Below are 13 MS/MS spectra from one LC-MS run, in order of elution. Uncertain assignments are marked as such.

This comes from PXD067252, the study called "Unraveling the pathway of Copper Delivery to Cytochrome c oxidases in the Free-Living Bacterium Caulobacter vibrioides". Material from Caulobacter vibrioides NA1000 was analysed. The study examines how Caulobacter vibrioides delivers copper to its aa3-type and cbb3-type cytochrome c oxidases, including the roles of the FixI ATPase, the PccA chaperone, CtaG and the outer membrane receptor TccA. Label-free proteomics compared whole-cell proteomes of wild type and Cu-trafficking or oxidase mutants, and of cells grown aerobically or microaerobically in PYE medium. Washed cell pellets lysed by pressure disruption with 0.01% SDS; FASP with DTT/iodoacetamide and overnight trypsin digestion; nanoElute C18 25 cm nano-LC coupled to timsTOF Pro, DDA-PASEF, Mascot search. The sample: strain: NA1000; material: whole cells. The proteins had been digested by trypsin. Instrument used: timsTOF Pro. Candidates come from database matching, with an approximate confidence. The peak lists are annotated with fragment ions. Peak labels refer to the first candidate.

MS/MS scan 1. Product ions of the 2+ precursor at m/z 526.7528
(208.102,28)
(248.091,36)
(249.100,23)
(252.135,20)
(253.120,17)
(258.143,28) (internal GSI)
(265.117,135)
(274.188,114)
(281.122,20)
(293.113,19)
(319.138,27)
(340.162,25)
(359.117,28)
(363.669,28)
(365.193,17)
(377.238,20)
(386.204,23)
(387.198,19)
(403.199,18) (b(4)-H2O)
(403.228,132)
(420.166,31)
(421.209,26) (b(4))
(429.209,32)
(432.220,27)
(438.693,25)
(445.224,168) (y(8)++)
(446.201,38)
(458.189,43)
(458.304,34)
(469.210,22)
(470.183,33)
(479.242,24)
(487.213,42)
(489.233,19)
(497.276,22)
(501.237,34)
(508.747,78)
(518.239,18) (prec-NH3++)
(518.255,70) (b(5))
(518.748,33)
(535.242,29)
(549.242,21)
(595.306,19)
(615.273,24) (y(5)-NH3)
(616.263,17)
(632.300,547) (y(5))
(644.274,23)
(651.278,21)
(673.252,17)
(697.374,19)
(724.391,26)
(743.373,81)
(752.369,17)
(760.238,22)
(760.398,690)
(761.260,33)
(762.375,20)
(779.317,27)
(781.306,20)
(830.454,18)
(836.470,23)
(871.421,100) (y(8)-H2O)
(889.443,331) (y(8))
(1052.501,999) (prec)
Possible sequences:
- YGSIPLC(cam)DK (70%)
- none of these (30%)

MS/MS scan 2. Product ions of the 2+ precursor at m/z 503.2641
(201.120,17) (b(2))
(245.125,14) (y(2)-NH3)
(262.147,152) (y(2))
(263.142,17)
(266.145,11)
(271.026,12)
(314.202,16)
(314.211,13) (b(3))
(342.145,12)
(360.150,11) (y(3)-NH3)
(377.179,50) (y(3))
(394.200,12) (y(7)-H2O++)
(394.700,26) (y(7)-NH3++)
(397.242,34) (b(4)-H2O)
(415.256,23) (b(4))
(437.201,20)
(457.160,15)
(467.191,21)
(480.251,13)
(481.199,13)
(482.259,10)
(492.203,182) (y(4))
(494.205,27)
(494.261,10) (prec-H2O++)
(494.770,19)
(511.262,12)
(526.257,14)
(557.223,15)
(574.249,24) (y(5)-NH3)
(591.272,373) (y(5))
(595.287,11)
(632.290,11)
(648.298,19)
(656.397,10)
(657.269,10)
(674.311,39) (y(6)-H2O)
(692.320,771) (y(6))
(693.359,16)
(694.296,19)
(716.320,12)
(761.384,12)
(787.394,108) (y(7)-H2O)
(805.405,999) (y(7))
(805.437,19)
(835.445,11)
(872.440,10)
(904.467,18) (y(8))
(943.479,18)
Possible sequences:
- TVLTVDDSR (99%)
Mods: none; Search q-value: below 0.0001; Order not fixed by the main ion series: S8-R9

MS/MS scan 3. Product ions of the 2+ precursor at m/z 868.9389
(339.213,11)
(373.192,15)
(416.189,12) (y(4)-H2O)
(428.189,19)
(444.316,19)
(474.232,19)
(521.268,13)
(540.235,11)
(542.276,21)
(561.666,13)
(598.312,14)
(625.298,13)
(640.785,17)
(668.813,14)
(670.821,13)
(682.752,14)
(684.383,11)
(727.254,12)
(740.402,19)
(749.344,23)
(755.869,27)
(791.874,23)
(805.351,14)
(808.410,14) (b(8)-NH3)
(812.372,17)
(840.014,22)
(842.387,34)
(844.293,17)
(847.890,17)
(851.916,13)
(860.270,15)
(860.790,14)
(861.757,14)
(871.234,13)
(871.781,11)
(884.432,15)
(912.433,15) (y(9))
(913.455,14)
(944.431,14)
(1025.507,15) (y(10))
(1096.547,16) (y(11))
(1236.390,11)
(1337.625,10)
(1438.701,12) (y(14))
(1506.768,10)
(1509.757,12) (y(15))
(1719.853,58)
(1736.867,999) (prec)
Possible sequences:
- VQAVENALAAHQADSGR (90%)
Mods: none; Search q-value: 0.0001; Order not fixed by the main ion series: V1-Q2, V4-N6, A9-R17

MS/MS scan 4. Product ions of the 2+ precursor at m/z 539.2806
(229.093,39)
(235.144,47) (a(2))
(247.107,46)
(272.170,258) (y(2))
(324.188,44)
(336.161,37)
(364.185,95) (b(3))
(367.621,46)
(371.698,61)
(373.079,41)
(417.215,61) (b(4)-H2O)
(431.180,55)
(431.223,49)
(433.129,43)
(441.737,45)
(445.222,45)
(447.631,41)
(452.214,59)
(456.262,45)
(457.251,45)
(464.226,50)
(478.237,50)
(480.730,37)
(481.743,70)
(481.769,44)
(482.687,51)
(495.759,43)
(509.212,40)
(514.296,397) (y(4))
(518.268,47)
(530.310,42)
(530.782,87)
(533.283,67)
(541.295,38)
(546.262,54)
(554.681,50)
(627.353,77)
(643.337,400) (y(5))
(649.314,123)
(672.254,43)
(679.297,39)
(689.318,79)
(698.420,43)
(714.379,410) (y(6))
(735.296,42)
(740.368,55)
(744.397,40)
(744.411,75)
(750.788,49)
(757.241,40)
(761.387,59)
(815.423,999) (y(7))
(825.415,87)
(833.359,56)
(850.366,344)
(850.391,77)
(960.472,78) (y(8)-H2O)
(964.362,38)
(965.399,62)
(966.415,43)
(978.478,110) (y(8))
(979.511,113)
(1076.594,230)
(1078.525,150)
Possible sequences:
- VYTAEIEPR (99%)
Mods: none; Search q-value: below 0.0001; Order not fixed by the main ion series: I6-E7, P8-R9

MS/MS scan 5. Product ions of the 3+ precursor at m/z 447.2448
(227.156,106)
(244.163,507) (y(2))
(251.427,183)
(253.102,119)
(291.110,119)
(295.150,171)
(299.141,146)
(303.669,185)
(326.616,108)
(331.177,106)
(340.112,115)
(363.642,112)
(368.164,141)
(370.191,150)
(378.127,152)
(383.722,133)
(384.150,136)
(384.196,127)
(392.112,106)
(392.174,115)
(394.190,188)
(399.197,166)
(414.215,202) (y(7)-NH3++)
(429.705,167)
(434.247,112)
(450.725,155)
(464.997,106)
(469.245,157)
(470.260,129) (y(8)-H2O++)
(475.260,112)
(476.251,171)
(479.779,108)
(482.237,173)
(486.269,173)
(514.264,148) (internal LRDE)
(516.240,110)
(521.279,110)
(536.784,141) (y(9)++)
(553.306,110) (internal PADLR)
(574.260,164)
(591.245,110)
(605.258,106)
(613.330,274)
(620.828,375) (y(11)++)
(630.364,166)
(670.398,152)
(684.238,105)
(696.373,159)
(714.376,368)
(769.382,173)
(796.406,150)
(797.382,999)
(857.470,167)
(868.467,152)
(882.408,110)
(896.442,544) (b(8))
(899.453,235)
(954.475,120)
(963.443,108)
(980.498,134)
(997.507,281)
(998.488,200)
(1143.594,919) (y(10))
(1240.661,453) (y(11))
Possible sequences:
- VPADLRDEVTPK (90%)
Mods: none; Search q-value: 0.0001; Order not fixed by the main ion series: D4-E8, V9-T10, P11-K12

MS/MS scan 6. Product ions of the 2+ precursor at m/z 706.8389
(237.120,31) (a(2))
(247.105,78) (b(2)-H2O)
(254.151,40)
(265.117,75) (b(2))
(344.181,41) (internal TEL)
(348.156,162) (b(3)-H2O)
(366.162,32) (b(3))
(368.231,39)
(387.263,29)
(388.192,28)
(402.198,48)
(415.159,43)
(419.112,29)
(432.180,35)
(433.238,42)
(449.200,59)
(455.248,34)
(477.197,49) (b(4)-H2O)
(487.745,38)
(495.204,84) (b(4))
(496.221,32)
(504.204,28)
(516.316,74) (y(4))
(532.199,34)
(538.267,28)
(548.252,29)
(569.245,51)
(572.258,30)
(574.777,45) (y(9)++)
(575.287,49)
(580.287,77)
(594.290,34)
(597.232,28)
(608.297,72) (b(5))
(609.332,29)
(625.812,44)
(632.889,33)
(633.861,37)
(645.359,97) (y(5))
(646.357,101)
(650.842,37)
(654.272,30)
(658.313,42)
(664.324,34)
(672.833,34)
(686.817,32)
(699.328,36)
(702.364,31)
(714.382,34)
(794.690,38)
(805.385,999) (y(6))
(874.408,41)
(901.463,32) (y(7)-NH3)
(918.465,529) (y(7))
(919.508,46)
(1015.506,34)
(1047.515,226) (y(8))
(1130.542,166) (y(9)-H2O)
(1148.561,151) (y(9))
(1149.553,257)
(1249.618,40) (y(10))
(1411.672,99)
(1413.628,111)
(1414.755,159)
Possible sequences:
- YTTELC(cam)EELVR (99%)
Mods: carbamidomethylation on C6; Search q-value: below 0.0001; Order not fixed by the main ion series: E8-R11

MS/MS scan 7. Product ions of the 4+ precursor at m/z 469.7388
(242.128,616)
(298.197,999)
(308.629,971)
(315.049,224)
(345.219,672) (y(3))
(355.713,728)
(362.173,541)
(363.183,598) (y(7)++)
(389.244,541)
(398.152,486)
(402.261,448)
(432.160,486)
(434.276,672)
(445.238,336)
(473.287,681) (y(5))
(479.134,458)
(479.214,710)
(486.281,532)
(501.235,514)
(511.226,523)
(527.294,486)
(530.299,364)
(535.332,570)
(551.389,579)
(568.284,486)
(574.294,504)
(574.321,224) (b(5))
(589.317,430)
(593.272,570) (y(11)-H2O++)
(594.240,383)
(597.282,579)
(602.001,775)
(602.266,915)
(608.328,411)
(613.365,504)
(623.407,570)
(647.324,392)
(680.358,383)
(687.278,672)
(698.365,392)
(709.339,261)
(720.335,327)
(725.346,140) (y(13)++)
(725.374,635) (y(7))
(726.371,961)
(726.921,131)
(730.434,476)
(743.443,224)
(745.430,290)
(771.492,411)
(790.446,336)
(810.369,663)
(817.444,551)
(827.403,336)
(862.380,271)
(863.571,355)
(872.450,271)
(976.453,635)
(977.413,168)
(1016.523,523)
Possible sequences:
- LEALFVDPEHHDAGIGR (90%)
Mods: none; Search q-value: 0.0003; Order not fixed by the main ion series: L1-L4, V6-H10, H11-D12, A13-G14, I15-R17

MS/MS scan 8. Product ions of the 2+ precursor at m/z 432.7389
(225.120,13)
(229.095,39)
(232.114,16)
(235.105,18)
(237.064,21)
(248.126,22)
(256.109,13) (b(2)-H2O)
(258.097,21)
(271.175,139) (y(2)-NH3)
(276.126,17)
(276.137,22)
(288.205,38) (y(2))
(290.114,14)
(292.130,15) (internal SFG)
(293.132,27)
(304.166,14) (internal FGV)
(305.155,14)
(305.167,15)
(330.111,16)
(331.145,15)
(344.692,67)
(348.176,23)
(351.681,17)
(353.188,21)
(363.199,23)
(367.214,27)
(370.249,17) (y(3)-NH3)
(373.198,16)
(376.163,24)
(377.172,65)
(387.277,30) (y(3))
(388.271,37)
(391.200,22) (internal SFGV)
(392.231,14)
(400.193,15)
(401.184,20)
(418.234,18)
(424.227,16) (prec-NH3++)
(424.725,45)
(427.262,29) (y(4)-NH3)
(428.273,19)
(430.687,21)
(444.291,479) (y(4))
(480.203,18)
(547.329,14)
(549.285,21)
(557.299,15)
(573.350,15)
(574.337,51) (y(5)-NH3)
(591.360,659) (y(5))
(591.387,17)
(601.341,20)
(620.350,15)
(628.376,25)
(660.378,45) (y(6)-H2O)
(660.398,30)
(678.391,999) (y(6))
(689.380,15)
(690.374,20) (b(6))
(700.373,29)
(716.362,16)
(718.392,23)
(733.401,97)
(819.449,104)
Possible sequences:
- WSFGVLR (99%)
Mods: none; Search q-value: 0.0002; Order not fixed by the main ion series: none

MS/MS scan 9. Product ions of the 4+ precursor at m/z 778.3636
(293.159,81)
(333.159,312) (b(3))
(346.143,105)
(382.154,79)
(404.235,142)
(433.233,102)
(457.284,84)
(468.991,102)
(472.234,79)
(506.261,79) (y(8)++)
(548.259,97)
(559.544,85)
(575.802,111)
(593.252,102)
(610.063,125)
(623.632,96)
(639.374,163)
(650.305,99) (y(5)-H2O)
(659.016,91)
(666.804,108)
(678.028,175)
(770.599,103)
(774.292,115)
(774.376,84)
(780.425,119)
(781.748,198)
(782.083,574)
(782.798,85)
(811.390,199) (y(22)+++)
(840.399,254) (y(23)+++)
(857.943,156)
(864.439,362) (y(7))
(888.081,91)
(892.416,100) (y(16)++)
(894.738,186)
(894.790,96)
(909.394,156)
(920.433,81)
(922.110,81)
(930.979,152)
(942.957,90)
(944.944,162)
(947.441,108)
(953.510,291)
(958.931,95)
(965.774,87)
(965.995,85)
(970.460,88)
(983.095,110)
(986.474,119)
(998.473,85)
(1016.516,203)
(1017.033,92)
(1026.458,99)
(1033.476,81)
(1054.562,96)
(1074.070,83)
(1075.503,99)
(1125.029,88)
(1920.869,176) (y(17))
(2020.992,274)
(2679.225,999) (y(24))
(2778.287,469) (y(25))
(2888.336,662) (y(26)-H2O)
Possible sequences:
- GFQVC(cam)SNAVQVHGGSGFTEHFPVSQFMR (90%)
Mods: carbamidomethylation on C5; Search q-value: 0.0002; Order not fixed by the main ion series: G1-Q3, N7-V11, G13-H20, P22-R28

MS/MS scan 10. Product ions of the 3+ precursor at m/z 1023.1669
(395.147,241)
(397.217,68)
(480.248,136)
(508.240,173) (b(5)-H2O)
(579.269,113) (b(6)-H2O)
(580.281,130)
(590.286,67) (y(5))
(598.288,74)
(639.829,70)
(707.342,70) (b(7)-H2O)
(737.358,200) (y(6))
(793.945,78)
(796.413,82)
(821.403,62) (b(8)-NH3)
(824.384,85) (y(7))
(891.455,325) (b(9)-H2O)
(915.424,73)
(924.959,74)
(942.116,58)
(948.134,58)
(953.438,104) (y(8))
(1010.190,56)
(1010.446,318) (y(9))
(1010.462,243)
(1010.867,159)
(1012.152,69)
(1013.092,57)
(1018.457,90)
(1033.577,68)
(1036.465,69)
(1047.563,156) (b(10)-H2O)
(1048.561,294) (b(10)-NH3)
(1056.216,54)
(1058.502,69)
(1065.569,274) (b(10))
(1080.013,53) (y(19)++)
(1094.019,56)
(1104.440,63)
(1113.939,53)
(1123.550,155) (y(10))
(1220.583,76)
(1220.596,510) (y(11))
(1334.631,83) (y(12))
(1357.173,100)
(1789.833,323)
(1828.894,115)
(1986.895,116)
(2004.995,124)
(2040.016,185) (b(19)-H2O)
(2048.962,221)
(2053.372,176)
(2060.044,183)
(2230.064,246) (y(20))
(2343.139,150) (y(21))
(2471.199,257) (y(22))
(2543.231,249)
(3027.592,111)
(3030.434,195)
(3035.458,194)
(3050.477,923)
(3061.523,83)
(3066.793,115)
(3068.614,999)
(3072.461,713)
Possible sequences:
- EPEGLAQLARPDPMIDNPIGESFSQAER (90%)
Mods: none; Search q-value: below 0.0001; Order not fixed by the main ion series: E1-A6, P11-D16, S24-R28

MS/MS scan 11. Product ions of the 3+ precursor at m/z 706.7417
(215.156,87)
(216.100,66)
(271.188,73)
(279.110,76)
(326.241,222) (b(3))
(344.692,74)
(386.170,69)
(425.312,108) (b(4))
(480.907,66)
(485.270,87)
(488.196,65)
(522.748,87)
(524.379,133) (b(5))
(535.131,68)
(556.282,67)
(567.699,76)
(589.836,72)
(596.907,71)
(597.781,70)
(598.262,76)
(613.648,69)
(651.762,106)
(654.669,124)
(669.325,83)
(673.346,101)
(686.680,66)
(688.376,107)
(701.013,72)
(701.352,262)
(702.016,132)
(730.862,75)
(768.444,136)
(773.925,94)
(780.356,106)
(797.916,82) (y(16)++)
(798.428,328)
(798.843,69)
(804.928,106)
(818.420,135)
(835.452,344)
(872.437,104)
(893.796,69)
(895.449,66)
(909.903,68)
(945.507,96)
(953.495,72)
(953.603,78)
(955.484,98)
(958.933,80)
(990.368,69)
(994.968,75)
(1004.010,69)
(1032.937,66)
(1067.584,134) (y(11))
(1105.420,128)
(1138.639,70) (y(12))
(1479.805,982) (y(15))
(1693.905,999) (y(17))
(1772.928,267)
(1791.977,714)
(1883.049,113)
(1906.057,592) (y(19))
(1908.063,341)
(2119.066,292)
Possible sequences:
- LVIVVDPMLATGHSAIAAIAR (90%)
Mods: none; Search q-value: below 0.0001; Order not fixed by the main ion series: L1-V2, P7-L9, T11-R21

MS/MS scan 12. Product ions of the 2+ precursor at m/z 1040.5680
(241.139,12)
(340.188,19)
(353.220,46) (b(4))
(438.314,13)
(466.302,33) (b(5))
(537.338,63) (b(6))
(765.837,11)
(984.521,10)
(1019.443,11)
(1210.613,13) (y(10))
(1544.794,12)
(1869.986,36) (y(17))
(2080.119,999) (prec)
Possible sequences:
- LPAAIAPHVFSDIFETPVR (90%)
Mods: none; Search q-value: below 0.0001; Order not fixed by the main ion series: L1-P2, P7-V9, F10-R19

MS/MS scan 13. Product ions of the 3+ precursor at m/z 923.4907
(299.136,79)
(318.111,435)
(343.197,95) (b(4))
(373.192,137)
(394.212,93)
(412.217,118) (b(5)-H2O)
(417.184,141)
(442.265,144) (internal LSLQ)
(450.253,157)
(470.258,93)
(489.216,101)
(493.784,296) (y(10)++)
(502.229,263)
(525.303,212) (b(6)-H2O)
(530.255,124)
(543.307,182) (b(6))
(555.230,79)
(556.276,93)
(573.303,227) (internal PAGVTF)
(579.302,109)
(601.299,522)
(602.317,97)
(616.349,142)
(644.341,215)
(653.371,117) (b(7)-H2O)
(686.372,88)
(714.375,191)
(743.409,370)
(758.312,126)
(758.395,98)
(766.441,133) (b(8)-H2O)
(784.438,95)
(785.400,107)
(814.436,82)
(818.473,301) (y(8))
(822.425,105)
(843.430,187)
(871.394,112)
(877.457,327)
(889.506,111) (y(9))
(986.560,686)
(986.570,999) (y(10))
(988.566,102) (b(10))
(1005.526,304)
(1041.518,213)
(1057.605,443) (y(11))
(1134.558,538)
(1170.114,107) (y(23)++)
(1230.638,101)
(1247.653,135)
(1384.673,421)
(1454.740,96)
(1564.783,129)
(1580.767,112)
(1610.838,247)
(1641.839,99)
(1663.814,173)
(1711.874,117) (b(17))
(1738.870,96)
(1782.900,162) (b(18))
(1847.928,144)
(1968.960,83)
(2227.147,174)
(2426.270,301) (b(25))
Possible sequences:
- GTALSLQLGFSHDVDVAAPAGVTFAVPK (90%)
Mods: none; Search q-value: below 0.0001; Order not fixed by the main ion series: G1-L4, Q7-F10, S11-A17, G21-A25, V26-K28
Probably mixed in: ALMGEVIEQALNETTTK/2 at m/z 924.47, with b(4) 373.192, y(4) 450.253, b(5) 502.229, y(5) 579.302, b(6) 601.299, b(8) 843.430, y(8) 877.457, y(9) 1005.526, y(10) 1134.558, y(11) 1247.653, y(15) 1663.814